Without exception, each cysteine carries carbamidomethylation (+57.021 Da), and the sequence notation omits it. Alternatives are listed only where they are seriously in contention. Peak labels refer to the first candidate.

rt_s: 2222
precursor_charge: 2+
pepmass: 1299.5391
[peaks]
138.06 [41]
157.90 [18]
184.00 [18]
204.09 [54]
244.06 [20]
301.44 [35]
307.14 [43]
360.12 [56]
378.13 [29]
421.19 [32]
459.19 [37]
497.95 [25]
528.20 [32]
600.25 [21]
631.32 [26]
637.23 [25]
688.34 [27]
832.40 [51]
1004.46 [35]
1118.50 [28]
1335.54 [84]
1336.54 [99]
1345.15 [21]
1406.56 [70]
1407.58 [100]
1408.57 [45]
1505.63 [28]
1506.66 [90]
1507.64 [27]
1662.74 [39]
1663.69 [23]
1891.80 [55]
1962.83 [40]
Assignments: {"307.14": "y2 +CK", "421.19": "y3 +N", "631.32": "y5 +PL", "688.34": "y6 +G", "832.40": "y8 +SG", "1004.46": "y10 +GD", "1118.50": "y11 +N", "1335.54": "y13 +GC", "1406.56": "y14 +A", "1505.63": "y15 +V", "378.13": "b3 +ETM(ox)", "637.23": "b5 +VC", "360.12": "b3-H2O", "459.19": "b4-H2O", "1336.54": "y13 M+1"}
Shortlist:
  ETM(ox)VCAGGDGVVAGCNGDSGGPLNCK [probable]
PTMs: oxidation on M3 | Error: +0.8 ppm | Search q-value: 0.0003 | Source protein: Elastase 3 like isoform X1 (ela3l, A0A8M9QDY3) | Residues the ladder does not order: E1-M3, V4-C5, A6-V11, G14-C15, G17-D18, S19-G20, P22-L23, C25-K26

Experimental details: The biological source of the sample is Danio rerio. The sample: material: gastrointestinal tract. For digestion, trypsin was used. Acquisition details: instrument Q Exactive HF, fragmentation HCD.